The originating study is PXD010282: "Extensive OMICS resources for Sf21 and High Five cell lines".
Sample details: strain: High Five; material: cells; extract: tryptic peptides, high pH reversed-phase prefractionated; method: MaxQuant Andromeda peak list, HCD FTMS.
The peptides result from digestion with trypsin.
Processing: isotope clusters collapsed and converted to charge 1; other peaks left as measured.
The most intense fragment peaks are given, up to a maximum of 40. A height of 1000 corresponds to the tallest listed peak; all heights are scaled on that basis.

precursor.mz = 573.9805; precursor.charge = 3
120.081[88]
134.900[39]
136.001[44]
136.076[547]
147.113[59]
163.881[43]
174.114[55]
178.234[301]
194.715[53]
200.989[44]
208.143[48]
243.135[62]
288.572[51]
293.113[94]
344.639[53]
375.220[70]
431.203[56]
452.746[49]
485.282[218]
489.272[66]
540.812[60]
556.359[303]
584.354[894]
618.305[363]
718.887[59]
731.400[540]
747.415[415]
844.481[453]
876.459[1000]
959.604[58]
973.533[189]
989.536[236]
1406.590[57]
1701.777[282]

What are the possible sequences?
RIASGVYELLENVEK [very high]

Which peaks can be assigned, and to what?
y(1) at 147.11, y(3) at 375.22, y(4) at 489.27, y(5) at 618.31, y(6) at 731.40, y(7) at 844.48, y(8) at 973.53, b(5) at 485.28, b(6) at 584.35, b(7) at 747.42, b(8) at 876.46, b(9) at 989.54, a(6) at 556.36, int EL at 243.14, int YE at 293.11, immonium Y at 136.08

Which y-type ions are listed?
y1, y3, y4, y5, y6, y7 and y8.

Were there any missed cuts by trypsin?
It contains 1, located after R1.

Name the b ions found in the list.
b5, b6, b7, b8 and b9.

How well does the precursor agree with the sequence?
Error in ppm: -0.4 (calculated m/z 573.9807).